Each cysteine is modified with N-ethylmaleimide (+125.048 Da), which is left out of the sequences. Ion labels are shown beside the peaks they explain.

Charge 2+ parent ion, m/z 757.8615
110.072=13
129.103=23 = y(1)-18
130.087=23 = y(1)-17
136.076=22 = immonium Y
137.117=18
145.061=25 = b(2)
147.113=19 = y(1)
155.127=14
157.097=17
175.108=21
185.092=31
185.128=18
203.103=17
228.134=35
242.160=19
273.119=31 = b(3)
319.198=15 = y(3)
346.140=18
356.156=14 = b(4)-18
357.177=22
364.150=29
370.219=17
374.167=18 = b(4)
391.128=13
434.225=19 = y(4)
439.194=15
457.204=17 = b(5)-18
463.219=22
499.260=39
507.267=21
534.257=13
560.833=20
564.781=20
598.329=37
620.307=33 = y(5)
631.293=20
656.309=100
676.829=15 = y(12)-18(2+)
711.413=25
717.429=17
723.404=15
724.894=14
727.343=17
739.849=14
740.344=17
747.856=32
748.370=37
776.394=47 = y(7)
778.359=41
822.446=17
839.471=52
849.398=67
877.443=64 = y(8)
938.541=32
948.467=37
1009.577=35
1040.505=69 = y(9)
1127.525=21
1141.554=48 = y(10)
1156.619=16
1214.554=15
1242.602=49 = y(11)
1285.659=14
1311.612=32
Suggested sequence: SGQTTYTGVWDATK (near certain, 99%)
Elemental formula: C66H99N17O24 | Mass error: +2.3 ppm | Matched intensity: 32% | Cleavages seen: 10 of 13 | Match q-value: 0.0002 | Precursor neutral mass: 1513.708 Da | Order not shown by the fragments: S1-G2, G8-V9, A12-T13

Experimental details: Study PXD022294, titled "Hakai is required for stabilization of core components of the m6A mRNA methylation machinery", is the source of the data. The sample under study is from Drosophila melanogaster. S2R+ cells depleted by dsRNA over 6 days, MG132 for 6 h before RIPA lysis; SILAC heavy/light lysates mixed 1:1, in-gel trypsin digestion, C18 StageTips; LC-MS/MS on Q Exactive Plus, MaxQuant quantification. Conditions of this sample: strain: S2R+; material: cells; silac mix: Hakai knockdown (heavy) vs lacZ control knockdown (light), forward. Proteolysis: trypsin. Note that the data were acquired on Q Exactive Plus with HCD fragmentation.